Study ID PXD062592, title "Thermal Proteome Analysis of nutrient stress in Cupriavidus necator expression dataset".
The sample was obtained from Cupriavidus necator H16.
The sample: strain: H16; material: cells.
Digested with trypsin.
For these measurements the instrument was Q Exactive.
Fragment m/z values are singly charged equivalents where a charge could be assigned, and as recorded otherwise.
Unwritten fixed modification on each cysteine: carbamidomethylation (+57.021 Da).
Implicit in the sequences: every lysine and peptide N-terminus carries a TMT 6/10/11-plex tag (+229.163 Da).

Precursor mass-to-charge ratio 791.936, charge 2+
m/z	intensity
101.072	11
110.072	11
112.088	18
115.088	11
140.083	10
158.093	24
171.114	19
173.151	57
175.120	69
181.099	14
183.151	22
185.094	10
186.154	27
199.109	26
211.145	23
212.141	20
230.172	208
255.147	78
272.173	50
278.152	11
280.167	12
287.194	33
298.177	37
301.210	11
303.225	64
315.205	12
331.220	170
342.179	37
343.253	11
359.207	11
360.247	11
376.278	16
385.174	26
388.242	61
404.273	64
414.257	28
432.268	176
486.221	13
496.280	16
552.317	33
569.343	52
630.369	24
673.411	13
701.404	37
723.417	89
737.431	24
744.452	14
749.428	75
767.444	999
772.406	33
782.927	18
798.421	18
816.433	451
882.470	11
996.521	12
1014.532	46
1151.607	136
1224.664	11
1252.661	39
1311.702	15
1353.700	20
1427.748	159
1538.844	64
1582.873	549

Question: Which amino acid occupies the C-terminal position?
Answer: Arginine [R].

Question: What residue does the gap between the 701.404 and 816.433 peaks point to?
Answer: Gap of 115.029 observed, consistent with residue mass 115.027 for aspartate (D).

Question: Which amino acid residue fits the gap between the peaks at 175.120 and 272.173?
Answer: They sit 97.053 apart, and that matches proline (P) (residue mass 97.053).

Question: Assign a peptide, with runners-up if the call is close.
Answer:
  TTPTADPTPLSPR, 99%

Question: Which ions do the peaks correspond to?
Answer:
  112.088 Imm-R-NH3
  158.093 y1-NH3
  171.114 TP-CO internal
  175.120 y1
  181.099 TP-H2O internal
  183.151 PL-CO internal
  185.094 SP internal
  199.109 TP internal
  211.145 PL internal
  230.172 whole tag
  255.147 y2-NH3
  272.173 y2
  280.167 PLS-H2O internal
  298.177 PLS internal
  303.225 a1
  331.220 b1
  342.179 y3-NH3
  359.207 y3
  385.174 PTAD internal
  404.273 a2
  414.257 b2-H2O
  432.268 b2
  496.280 PTPLS internal
  552.317 y5-NH3
  569.343 y5
  630.369 b4
  673.411 a5
  701.404 b5
  749.428 y7-H2O
  767.444 y7
  782.927 p-H2O²⁺
  798.421 b6-H2O
  816.433 b6
  882.470 y8
  996.521 b8-H2O
  1014.532 b8
  1151.607 y11
  1224.664 b10
  1252.661 y12
  1311.702 b11
  1582.873 p

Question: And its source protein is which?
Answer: Enoyl-CoA hydratase (H16_A0142, Q0KFC7), residues 2 to 14.

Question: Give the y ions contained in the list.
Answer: y1, y2, y3, y5, y7, y8, y11 and y12.

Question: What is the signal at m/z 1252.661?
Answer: It is y12 at m/z 1252.661: the last 12 residues (TPTADPTPLSPR), charge 1+.